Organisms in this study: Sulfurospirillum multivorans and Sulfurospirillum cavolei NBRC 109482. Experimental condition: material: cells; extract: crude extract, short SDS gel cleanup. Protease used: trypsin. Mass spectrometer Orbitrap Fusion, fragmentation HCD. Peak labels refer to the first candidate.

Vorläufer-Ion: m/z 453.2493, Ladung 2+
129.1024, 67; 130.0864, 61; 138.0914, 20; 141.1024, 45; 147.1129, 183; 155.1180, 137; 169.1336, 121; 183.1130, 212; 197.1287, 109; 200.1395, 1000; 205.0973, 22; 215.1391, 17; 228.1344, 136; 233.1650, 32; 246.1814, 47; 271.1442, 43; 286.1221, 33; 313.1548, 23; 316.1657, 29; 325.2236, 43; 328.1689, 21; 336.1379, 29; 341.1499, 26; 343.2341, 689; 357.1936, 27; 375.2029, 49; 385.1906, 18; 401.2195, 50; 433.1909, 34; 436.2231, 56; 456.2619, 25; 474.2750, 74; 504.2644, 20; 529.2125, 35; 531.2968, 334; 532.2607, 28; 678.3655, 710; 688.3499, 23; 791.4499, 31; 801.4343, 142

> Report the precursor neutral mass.
904.484 Da. Working: subtract the proton mass 1.00728 from the m/z, then multiply by 2.

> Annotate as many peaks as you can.
147.1129: y1 +K
246.1814: y2 +V
343.2341: y3 +P
474.2750: y4 +M
531.2968: y5 +G
678.3655: y6 +F
791.4499: y7 +L
228.1344: b2 +NL
375.2029: b3 +F
129.1024: y1-H2O
130.0864: y1-NH3
325.2236: y3-H2O
456.2619: y4-H2O
357.1936: b3-H2O
200.1395: a2
169.1336: internal PV-CO
197.1287: internal PV
205.0973: internal FG
286.1221: internal GMP
328.1689: internal MPV
336.1379: internal FGM
385.1906: internal GMPV
433.1909: internal FGMP

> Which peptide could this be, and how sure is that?
  NLFGMPVK (99%)